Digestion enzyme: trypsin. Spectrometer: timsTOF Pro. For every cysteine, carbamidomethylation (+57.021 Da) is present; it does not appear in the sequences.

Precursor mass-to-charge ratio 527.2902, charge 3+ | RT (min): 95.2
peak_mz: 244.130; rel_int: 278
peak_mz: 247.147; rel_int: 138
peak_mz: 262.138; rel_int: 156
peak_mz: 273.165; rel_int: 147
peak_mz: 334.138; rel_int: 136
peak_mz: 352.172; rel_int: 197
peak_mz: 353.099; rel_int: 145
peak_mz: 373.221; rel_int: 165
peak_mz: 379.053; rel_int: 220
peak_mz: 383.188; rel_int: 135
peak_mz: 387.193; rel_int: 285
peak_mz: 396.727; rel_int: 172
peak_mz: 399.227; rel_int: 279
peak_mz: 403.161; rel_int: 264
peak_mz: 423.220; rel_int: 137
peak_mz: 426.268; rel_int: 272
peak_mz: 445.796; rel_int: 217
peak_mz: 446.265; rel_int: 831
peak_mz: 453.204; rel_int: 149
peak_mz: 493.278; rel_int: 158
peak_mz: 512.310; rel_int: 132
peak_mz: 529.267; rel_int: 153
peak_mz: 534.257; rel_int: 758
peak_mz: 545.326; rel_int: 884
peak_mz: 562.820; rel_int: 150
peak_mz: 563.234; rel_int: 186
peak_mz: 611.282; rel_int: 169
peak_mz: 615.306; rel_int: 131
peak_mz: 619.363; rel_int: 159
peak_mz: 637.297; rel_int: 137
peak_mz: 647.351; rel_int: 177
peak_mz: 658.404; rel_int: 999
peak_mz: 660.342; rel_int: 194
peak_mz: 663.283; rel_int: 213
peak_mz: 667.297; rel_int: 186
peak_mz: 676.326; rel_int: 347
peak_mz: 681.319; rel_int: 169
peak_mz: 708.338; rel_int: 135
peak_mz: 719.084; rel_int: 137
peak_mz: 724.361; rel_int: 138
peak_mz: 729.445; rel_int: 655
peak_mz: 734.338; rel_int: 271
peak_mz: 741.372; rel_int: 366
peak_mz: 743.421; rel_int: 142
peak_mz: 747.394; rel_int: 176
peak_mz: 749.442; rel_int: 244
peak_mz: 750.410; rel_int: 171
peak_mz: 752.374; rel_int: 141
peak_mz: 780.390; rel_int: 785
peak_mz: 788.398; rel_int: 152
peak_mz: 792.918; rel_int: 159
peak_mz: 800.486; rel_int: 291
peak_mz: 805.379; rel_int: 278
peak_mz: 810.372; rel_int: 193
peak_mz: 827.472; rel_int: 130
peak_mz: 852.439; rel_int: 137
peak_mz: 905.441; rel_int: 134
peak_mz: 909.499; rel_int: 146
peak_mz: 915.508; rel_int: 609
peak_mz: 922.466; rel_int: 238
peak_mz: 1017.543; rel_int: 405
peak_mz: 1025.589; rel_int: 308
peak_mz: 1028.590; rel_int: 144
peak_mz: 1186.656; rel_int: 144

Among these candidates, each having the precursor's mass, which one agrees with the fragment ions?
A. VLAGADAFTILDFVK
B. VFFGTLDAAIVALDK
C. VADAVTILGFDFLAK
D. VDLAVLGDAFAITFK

The peptide is VFFGTLDAAIVALDK (B). Per candidate, the matched b and y ions number 0 for A, 13 for B, 1 for C and 1 for D.

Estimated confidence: almost certain
Fragment annotation: 244.130 = y_2-H2O | 247.147 = b_2 | 262.138 = y_2 | 273.165 = y_5 2+ | 446.265 = y_4 | 534.257 = b_5-H2O | 545.326 = y_5 | 647.351 = b_6-H2O | 658.404 = y_6 | 729.445 = y_7 | 780.390 = b_7 | 800.486 = y_8 | 915.508 = y_9 | 922.466 = b_9 | 1017.543 = b_10-H2O | 1028.590 = y_10 | 1186.656 = y_12